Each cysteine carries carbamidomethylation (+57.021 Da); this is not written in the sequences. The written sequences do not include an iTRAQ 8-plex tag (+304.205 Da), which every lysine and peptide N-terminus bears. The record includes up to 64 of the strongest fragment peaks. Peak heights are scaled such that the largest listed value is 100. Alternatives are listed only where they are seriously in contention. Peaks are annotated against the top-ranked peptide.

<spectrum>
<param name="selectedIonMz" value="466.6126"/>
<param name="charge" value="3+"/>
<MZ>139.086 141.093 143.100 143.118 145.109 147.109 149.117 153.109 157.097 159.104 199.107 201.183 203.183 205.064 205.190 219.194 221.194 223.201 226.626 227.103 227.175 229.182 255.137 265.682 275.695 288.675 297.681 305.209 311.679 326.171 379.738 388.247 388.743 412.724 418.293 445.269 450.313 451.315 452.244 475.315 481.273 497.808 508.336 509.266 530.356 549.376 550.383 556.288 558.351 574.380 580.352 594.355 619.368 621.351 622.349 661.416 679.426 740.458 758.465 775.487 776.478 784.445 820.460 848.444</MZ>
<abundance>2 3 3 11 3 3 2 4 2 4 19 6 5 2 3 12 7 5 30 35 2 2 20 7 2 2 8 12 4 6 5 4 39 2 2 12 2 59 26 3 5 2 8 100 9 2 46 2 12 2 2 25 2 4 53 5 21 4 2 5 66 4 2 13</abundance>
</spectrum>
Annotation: 509.266 [b2], 776.478 [y4], 451.315 [y1], 622.349 [b3], 550.383 [y2], 388.743 [y4++], 227.103 [PE internal], 452.244 [b1], 594.355 [a3], 679.426 [y3], 199.107 [PE-CO internal], 848.444 [b5], 445.269 [b2-CH4SO], 558.351 [b3-CH4SO], 305.209 [tag ion], 326.171 [PEV internal], 661.416 [y3-H2O], 379.738 [y4-H2O++], 481.273 [a2], 784.445 [b5-CH4SO], 275.695 [y2++], 758.465 [y4-H2O]
Sequence: M[Oxidation]GLPEVK
Chance of being right: 99%
Molecular formula: C48[13C]14H108N14[15N]2O17S
Monoisotopic mass: 1396.8209 Da
Mass error: -3.6 ppm
Protein match: enoyl-CoA hydratase (PTTT1_LOCUS37933, A0A8J9SSE8)
Residues: 103-109
Taxon: Phaeodactylum tricornutum
Residues whose order the peaks leave open: none

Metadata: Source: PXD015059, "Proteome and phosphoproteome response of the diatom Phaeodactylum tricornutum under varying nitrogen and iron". Species sampled: Phaeodactylum tricornutum. The diatom Phaeodactylum tricornutum was grown under varying iron levels over a diel cycle, or under short-term nitrogen changes with different nitrogen sources. The proteome and phosphoproteome were profiled with iTRAQ labelling to find phosphorylation changes tied to nutrient status. Recorded for this sample: material: cells. Cleavage enzyme: trypsin. Spectra were acquired on LTQ Orbitrap Velos.